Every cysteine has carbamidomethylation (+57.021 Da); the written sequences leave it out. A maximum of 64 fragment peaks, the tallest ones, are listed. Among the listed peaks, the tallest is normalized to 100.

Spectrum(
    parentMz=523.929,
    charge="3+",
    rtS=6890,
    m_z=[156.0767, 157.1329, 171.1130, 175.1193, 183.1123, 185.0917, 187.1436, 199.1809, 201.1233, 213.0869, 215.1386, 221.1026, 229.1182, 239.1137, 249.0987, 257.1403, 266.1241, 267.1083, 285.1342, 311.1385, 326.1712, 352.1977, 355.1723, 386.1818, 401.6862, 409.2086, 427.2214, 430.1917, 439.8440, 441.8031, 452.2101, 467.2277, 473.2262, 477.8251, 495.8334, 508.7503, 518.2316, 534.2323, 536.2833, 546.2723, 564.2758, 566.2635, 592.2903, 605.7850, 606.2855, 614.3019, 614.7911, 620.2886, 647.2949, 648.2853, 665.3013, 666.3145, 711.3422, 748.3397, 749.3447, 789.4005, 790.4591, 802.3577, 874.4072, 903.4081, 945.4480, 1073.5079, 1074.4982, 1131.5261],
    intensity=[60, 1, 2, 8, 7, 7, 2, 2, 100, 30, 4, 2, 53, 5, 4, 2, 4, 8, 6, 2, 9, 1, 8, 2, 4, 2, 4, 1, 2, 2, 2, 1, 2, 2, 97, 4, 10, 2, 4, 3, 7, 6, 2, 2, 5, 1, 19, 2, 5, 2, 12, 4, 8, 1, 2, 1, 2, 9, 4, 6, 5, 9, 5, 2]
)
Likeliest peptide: DLIPDLTHFYAQH (99%)
PTMs: none | Chemical formula: C73H104N18O21 | Monoisotopic mass: 1568.7623 Da | Explained intensity: 69% | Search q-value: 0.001 | Source protein: Succinate dehydrogenase iron-sulfur subunit (sdhB, Q5LXE7) | Location: 124-136 | Precursor neutral mass: 1568.765 Da | Stretches of unproven order: D1-L2, A11-Q12
Labelled peaks: 156.0767 (y1) | 185.0917 (int PD-CO) | 187.1436 (int LT-CO) | 201.1233 (a2) | 213.0869 (int PD) | 215.1386 (int LT) | 221.1026 (int TH-H2O) | 229.1182 (b2) | 239.1137 (int TH) | 257.1403 (int HF-CO) | 266.1241 (y2-H2O) | 267.1083 (y2-NH3) | 285.1342 (int HF) | 311.1385 (int FY) | 326.1712 (int IPD) | 352.1977 (int LTH) | 355.1723 (y3) | 386.1818 (int THF) | 401.6862 (y6 2+) | 427.2214 (int PDLT) | 452.2101 (y7 2+) | 467.2277 (int DLTH) | 508.7503 (y8 2+) | 518.2316 (y4) | 564.2758 (int PDLTH) | 566.2635 (y9 2+) | 605.7850 (y10-H2O 2+) | 606.2855 (y10-NH3 2+) | 614.7911 (y10 2+) | 648.2853 (y5-NH3) | 665.3013 (y5) | 711.3422 (int PDLTHF) | 802.3577 (y6) | 903.4081 (y7) | 1131.5261 (y9)

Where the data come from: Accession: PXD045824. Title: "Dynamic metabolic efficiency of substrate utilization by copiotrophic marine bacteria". Organisms in this study: Alteromonas macleodii and Ruegeria pomeroyi DSS-3. Sample details: strain: DSS-3; material: cells; medium: acetate. Proteolysis: trypsin. The data come from Orbitrap Fusion.